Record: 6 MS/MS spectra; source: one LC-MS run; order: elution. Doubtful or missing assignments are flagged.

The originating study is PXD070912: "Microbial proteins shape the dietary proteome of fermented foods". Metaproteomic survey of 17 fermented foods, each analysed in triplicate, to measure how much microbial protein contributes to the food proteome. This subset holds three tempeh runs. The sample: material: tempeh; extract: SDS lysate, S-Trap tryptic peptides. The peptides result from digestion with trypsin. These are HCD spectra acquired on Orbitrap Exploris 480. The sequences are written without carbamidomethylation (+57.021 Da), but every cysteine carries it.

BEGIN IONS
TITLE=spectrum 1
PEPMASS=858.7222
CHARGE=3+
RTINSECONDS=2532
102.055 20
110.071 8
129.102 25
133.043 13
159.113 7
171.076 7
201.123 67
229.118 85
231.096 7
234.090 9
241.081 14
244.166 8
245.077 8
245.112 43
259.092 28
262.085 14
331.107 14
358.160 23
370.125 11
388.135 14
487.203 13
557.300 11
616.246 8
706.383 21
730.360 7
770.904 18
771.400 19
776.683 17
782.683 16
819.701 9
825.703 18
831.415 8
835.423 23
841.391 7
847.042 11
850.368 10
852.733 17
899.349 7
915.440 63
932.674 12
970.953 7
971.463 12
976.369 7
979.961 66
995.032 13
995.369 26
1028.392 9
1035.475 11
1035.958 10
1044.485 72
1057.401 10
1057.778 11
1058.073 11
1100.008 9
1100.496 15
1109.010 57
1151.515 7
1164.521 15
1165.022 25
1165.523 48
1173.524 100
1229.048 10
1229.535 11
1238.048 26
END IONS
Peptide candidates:
1. VEEEEECEEGQIPRPRPQHPE | 0.99
PTMs: only the fixed ones
Mass error: -0.2 ppm
Observed mass: 2573.145 Da
Marked peaks: 102.055 imm(E); 110.071 imm(H); 133.043 imm(C(cam)); 201.123 a2+; 229.118 b2+; 231.096 int(EE-CO); 241.081 int(EE-H2O); 245.112 y2+; 259.092 int(EE); 358.160 b3+; 370.125 int(EEE-H2O); 388.135 int(EEE); 487.203 b4+; 557.300 y9++; 616.246 b5+; 706.383 y12++; 770.904 y13++; 771.400 y13++ M+1; 782.683 y19+++; 825.703 y20+++; 835.423 y14++; 915.440 y15++; 970.953 y16-H2O++; 971.463 y16-H2O++ M+1; 979.961 y16++; 1035.475 y17-H2O++; 1035.958 y17-NH3++; 1044.485 y17++; 1100.008 y18-H2O++; 1100.496 y18-NH3++; 1109.010 y18++; 1164.521 y19-H2O++; 1165.022 y19-NH3++; 1165.523 b19++; 1173.524 y19++; 1229.048 y20-H2O++; 1229.535 y20-NH3++; 1238.048 y20++

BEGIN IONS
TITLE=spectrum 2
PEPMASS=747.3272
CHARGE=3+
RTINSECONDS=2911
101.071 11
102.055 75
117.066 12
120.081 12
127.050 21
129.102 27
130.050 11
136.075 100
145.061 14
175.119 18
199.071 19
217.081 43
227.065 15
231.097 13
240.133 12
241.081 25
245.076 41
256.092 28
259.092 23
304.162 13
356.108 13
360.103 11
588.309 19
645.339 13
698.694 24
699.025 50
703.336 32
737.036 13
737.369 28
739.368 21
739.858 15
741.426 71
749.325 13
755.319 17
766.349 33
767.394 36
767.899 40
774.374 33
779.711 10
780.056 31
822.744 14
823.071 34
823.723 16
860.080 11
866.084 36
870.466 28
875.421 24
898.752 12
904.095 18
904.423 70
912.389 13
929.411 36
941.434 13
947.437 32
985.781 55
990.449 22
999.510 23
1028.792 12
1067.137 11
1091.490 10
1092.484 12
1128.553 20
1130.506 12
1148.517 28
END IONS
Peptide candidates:
1. QHGN(deam)TGGLYYGTDTADTGTGPR | 0.85
PTMs: deamidation on N4
Mass error: -8.0 ppm
Observed mass: 2238.960 Da
Marked peaks: 101.071 a1+; 136.075 imm(Y); 175.119 y1+; 588.309 y6+; 703.336 y7+; 749.325 b8-NH3+; 766.349 b8+; 774.374 y8+; 875.421 y9+; 912.389 b9-NH3+; 929.411 b9+; 990.449 y10+; 1091.490 y11+; 1092.484 y11+ M+1; 1130.506 y12-H2O+; 1148.517 y12+

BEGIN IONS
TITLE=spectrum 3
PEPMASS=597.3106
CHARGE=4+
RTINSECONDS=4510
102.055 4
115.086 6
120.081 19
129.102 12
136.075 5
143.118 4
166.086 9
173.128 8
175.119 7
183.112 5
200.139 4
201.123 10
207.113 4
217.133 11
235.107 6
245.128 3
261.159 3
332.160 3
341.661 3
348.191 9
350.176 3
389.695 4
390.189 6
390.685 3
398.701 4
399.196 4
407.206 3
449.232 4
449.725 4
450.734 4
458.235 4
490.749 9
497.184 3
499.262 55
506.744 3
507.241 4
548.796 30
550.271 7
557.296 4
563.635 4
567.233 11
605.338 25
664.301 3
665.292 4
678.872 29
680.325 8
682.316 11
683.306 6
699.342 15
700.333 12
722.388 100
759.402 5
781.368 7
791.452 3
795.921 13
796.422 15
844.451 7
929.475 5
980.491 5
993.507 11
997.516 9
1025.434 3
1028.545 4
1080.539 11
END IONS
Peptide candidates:
1. QVKN(deam)NNPFSFLVPPQESQRR | 0.35
2. QVKNN(deam)NPFSFLVPPQESQRR | 0.20
3. QVKNNN(deam)PFSFLVPPQESQRR | 0.15
4. Q(deam)VKNNNPFSFLVPPQESQRR | 0.15
Positional isomers that this scan does not fully resolve.
Observed mass: 2385.213 Da
Marked peaks, assuming the first: 102.055 imm(E); 120.081 imm(F); 175.119 y1+; 200.139 a2+; 207.113 int(FS-CO); 217.133 int(PF-CO); 235.107 int(FS); 245.128 int(PF); 261.159 int(FL); 332.160 int(PFS); 341.661 b6-NH3++; 348.191 int(SFL); 350.176 b6++; 389.695 b7-H2O++; 390.189 b7-NH3++; 398.701 b7++; 450.734 y7++; 490.749 y8-NH3++; 499.262 y8++; 506.744 b9-H2O++; 507.241 b9-NH3++; 548.796 y9++; 605.338 y10++; 678.872 y11++; 682.316 b6-NH3+; 699.342 b6+; 722.388 y12++; 795.921 y13++; 796.422 y13++ M+1; 844.451 y14++; 980.491 y8-NH3+; 997.516 y8+

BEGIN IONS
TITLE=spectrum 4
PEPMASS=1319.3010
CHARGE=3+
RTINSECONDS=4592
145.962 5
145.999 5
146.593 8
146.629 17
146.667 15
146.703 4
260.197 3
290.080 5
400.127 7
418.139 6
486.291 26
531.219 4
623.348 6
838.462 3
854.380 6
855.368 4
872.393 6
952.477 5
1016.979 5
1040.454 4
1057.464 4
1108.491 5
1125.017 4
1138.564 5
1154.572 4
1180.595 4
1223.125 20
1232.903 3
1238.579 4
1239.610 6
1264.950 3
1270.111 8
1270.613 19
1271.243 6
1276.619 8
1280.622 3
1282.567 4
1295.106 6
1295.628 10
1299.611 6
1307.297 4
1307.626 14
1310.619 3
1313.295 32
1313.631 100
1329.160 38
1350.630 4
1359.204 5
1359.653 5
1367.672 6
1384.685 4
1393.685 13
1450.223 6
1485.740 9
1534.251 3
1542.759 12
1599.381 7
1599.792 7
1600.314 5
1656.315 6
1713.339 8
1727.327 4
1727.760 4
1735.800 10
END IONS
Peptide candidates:
1. ECQLNNLNALEPDHRVESEGGLIQTWNSQHPELK | 0.99
PTMs: only the fixed ones
Mass error: -2.7 ppm
Observed mass: 3954.881 Da
Marked peaks: 260.197 y2+; 290.080 b2+; 400.127 b3-H2O+; 418.139 b3+; 486.291 y4+; 531.219 b4+; 623.348 y5+; 854.380 b7-H2O+; 855.368 b7-NH3+; 872.393 b7+; 952.477 y8+; 1016.979 b17++; 1040.454 b9-NH3+; 1057.464 b9+; 1125.017 b19++; 1138.564 y9+; 1154.572 y20++; 1223.125 y21++; 1238.579 b22++; 1239.610 y10+; 1280.622 y22++; 1282.567 b11-NH3+; 1295.106 b23++; 1299.611 b11+; 1313.295 p-H2O+++; 1313.631 p-NH3+++; 1329.160 y23++; 1350.630 y11-NH3+; 1367.672 y11+; 1384.685 y24-H2O++; 1393.685 y24++; 1450.223 y25++; 1485.740 y26++; 1534.251 y27-NH3++; 1542.759 y27++; 1656.315 y29++; 1713.339 y30++; 1727.327 b30-NH3++; 1735.800 b30++

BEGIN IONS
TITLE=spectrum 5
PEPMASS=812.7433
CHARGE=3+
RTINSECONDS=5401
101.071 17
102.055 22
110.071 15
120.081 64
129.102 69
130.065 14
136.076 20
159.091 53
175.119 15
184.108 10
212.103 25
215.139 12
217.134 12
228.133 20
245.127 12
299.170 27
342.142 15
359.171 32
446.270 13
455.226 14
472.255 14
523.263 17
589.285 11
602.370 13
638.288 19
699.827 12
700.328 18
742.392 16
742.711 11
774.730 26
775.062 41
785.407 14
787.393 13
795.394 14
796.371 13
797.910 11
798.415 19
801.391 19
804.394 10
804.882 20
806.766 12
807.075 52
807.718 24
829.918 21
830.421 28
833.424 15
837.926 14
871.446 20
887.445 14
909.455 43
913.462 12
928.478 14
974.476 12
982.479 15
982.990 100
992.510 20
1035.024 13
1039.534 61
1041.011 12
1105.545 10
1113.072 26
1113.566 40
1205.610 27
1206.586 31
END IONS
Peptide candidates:
1. NPFLFGSNRFETLFKN(deam)QYGR | 0.90
PTMs: deamidation on N16
Mass error: +2.4 ppm
Observed mass: 2435.208 Da
Marked peaks: 101.071 imm(Q); 102.055 imm(E); 120.081 imm(F); 136.076 imm(Y); 175.119 y1+; 184.108 a2+; 212.103 b2+; 342.142 b3-NH3+; 359.171 b3+; 455.226 b4-NH3+; 472.255 b4+; 523.263 y4+; 638.288 y5+; 774.730 y19+++; 775.062 y19+++ M+1; 807.075 p-NH3+++; 909.455 y15++; 913.462 y7+; 974.476 y16-NH3++; 982.990 y16++; 1039.534 y17++; 1113.072 y18++; 1113.566 y18++ M+1

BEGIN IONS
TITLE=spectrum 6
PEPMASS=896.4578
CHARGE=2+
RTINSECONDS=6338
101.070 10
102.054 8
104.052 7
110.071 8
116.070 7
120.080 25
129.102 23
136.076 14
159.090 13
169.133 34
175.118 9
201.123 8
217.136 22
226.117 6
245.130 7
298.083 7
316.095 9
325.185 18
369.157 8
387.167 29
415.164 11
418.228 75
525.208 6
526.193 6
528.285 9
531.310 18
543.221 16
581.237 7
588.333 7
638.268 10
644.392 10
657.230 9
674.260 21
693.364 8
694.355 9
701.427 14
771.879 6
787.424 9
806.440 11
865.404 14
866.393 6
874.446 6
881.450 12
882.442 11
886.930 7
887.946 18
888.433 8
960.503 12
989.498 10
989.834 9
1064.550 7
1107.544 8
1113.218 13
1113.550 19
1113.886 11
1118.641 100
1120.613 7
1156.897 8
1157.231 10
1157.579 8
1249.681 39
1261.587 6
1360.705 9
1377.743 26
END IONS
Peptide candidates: none found
Observed mass: 1790.901 Da